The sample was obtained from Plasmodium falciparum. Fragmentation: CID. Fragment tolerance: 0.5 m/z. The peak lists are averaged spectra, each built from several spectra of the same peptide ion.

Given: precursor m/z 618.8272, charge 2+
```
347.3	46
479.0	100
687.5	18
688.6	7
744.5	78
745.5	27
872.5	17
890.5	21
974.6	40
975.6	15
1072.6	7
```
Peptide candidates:
* FDTEGQIVSLK, probability 90%
Modifications: none
Order taken from the database: F1-D2, T3-E4, Q6-V8, S9-K11
Peak annotations: 347.3 = y3; 479.0 = y9-H2O++; 687.5 = y6; 688.6 = y6 isotope; 744.5 = y7; 745.5 = y7 isotope; 872.5 = b8-H2O; 890.5 = b8; 974.6 = y9; 975.6 = y9 isotope